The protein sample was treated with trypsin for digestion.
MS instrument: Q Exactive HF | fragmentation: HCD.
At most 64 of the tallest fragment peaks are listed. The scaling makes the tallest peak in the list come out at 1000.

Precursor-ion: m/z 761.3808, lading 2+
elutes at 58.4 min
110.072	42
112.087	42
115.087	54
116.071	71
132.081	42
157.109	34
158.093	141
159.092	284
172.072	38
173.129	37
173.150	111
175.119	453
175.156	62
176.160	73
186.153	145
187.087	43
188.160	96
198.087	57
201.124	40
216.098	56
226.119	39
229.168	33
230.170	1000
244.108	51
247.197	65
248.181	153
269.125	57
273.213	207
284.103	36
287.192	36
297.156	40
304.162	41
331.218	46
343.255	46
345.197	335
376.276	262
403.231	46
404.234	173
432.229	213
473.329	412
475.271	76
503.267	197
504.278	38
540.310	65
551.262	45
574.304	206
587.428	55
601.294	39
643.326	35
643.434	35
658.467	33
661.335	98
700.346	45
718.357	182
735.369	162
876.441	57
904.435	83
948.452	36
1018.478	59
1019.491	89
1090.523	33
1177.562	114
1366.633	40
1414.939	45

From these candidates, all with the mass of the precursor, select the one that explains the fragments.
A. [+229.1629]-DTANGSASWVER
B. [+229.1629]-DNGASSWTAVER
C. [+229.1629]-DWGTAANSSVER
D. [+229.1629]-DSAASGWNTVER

[+229.1629]-DSAASGWNTVER (D).

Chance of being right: 99%
Fragment ions: 175.119 is y1 | 304.162 is y2 | 403.231 is y3 | 504.278 is y4 | 948.452 is y8 | 1019.491 is y9 | 1090.523 is y10 | 1177.562 is y11 | 345.197 is b1 | 432.229 is b2 | 503.267 is b3 | 574.304 is b4 | 661.335 is b5 | 718.357 is b6 | 904.435 is b7 | 1018.478 is b8 | 157.109 is y1-H2O | 158.093 is y1-NH3 | 601.294 is y5-NH3 | 643.326 is b5-H2O | 700.346 is b6-H2O | 404.234 is a2 | 475.271 is a3 | 876.441 is a7 | 173.129 is internal TV-CO | 198.087 is internal NT-H2O | 201.124 is internal TV | 216.098 is internal NT | 244.108 is internal GW | 112.087 is Imm-R-NH3 | 159.092 is Imm-W | 230.170 is tag ion